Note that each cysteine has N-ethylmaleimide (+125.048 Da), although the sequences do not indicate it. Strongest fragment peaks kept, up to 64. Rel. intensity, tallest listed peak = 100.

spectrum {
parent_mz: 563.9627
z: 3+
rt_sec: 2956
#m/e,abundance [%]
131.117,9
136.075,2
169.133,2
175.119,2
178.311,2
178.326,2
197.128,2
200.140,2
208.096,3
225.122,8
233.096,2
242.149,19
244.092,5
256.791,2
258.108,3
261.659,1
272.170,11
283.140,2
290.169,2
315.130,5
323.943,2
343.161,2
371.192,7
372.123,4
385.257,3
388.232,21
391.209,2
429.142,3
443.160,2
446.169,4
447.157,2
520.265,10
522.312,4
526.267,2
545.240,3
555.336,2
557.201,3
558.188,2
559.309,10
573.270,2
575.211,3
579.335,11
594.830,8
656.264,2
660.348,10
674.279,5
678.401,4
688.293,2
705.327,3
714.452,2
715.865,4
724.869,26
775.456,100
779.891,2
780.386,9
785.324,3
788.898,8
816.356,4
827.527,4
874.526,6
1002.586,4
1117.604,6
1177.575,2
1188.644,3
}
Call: IQEMADQVPVGHIPR (99%)
Formula: C73H120N22O22S; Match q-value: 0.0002; Order taken from the database: none
Ion assignments:
ion	m/z
y7	775.46
y13 2+	724.87
y7 2+	388.23
b2	242.15
y5	579.34
y2	272.17
y12 2+	660.35
y10 2+	559.31
y14-NH3 2+	780.39
b2-NH3	225.12
y14 2+	788.90
y11 2+	594.83
b3	371.19
y8	874.53
y10	1117.60
internal DQ	244.09
internal ADQ	315.13
internal MADQ	446.17
y6	678.40
y13-H2O 2+	715.87
y4	522.31
y9	1002.59
b7	816.36
y11	1188.64
internal QE	258.11
y3	385.26
internal VP	197.13
b5	573.27
b6	688.29
y5 2+	290.17
y1	175.12
internal DQV	343.16
y14-H2O 2+	779.89
internal PVGH	391.21
y14 3+	526.27
internal EMAD	447.16
internal VP-CO	169.13
y4 2+	261.66

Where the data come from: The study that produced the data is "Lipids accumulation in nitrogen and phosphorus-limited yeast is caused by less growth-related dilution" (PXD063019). Species in the dataset: Yarrowia lipolytica and Rhodotorula toruloides. Experimental condition: strain: IFO0880; material: cells; method: label-free data-dependent acquisition, Orbitrap Fusion Lumos. Enzyme: trypsin. Fragmentation by HCD.